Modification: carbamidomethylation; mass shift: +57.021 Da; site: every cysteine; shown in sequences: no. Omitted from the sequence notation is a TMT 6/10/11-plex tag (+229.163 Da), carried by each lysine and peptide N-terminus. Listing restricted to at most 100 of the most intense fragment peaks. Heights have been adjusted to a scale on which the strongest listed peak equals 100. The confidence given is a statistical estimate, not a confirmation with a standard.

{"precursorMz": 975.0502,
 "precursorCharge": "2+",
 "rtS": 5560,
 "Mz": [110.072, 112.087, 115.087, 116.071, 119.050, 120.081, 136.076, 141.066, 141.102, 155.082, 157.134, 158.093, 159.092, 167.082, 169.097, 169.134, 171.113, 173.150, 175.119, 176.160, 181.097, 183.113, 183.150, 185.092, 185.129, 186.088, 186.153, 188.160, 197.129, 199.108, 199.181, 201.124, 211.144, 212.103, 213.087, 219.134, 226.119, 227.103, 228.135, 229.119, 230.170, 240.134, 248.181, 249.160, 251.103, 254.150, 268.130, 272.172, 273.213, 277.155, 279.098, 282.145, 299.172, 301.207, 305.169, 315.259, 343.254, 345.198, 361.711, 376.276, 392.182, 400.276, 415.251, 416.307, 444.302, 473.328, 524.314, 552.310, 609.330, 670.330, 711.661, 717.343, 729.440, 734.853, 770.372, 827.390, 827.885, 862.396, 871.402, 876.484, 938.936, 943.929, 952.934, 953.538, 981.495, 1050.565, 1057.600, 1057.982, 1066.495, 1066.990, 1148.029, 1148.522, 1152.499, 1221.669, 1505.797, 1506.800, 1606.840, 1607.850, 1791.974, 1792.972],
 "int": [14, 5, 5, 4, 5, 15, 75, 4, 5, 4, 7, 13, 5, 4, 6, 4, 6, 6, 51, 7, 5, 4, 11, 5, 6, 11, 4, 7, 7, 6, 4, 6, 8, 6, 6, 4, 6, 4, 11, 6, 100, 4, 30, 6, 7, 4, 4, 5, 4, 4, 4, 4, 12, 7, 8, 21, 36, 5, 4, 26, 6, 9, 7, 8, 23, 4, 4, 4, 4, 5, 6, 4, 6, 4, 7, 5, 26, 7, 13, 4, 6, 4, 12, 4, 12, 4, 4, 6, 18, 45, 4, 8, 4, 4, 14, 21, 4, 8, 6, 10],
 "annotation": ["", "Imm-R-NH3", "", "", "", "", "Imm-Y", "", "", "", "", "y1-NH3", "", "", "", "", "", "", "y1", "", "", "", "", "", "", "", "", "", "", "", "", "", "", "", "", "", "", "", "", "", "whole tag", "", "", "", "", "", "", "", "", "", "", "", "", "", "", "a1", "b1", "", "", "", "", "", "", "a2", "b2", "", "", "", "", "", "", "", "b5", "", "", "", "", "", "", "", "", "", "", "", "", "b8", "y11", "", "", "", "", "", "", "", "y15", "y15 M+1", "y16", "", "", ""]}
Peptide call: LTPTSYASVIAAALADR
Reliability: 90%
Lower-ranked matches: none close
Modifications: only the fixed ones
Theoretical neutral mass: 1948.0832 Da
Precursor error: +1.3 ppm
Explained intensity: 38%
Bond coverage: 6 of 16
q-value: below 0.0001
Observed mass: 1948.086 Da
Order taken from the database: P3-S5, A7-S8, V9-D16

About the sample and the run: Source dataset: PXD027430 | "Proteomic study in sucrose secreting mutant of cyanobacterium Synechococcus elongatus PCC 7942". Source species: Synechococcus elongatus PCC 7942 = FACHB-805. Experimental condition: strain: PCC 7942. The digesting enzyme was trypsin. Measured on Q Exactive HF.